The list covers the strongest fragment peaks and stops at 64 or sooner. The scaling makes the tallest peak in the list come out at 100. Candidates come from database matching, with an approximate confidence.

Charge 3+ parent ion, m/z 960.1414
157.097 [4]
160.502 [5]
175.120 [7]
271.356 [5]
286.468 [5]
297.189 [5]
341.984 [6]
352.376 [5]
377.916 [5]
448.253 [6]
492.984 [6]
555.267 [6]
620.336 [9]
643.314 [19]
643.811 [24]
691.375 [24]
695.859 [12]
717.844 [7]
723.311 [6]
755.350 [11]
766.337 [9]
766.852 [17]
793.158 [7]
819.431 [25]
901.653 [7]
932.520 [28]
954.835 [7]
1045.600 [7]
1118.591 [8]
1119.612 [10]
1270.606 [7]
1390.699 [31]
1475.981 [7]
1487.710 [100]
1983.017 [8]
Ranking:
  (+43.01)-QSGMKPLTEGMRKN(+0.98)GTWLQATAATTR | medium
  (+43.01)-Q(+0.98)SGMKPLTEGMRKNGTWLQATAATTR | very low
  (+43.01)-QSGMKPLTEGMRKNGTWLQATAATTR isolated at M+1 | very low
From protein: Diphthine methyltransferase (DPH7, Q9BTV6) | Species: Homo sapiens | Observed mass: 2877.402 Da
Annotation, taking the likeliest candidate:
157.097 [4] n/a
160.502 [5] n/a
175.120 [7] y1
271.356 [5] n/a
286.468 [5] n/a
297.189 [5] n/a
341.984 [6] n/a
352.376 [5] n/a
377.916 [5] n/a
448.253 [6] y4
492.984 [6] n/a
555.267 [6] n/a
620.336 [9] y6
643.314 [19] n/a
643.811 [24] n/a
691.375 [24] y7
695.859 [12] n/a
717.844 [7] n/a
723.311 [6] n/a
755.350 [11] n/a
766.337 [9] n/a
766.852 [17] n/a
793.158 [7] n/a
819.431 [25] y8
901.653 [7] n/a
932.520 [28] y9
954.835 [7] n/a
1045.600 [7] n/a
1118.591 [8] y10
1119.612 [10] n/a
1270.606 [7] n/a
1390.699 [31] n/a
1475.981 [7] n/a
1487.710 [100] n/a
1983.017 [8] n/a

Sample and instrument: The sample analysed here came from Homo sapiens. Fragmentation was done with HCD.